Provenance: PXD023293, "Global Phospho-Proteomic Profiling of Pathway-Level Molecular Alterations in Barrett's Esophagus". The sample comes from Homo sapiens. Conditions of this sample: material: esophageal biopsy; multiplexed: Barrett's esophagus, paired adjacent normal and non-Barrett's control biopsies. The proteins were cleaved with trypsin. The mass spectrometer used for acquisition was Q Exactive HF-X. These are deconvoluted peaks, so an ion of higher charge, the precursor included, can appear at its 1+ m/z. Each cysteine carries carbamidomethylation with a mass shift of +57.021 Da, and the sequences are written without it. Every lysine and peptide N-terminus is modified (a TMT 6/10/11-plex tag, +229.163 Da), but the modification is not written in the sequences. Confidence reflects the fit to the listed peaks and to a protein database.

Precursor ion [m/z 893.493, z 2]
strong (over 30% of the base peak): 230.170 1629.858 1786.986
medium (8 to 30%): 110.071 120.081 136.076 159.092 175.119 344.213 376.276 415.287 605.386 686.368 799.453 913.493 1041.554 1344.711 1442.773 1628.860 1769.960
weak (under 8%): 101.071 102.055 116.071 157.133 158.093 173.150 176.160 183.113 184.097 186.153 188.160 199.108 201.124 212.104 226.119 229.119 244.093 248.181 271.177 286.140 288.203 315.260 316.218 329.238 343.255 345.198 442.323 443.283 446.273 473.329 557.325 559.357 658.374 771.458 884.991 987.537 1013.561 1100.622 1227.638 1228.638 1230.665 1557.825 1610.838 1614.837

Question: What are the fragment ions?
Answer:
m/z 230.17: intact tag
m/z 344.21: b1
m/z 175.12: y1
m/z 686.37: b4
m/z 1041.55: b7
m/z 159.09: Imm-W
m/z 799.45: b5
m/z 913.49: b6
m/z 415.29: a2
m/z 1442.77: y12
m/z 1100.62: y9
m/z 443.28: b2
m/z 316.22: a1
m/z 658.37: a4
m/z 987.54: y8
m/z 557.33: b3
m/z 446.27: y4
m/z 771.46: a5
m/z 1228.64: b8 13C
m/z 271.18: y2-NH3
m/z 559.36: y5
m/z 1227.64: b8
m/z 1013.56: a7
m/z 158.09: y1-NH3
m/z 102.06: Imm-E
m/z 101.07: Imm-Q
m/z 288.20: y2

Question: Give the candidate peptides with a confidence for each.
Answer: NVNELNQWLSALR (99%)

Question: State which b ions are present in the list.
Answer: b1, b2, b3, b4, b5, b6, b7 and b8.

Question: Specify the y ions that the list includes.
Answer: y1, y2, y4, y5, y8, y9 and y12.

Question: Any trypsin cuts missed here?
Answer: The peptide contains none.

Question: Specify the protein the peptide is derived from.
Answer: RasGAP-activating-like protein 1 (RASAL1, O95294), residues 656 to 668.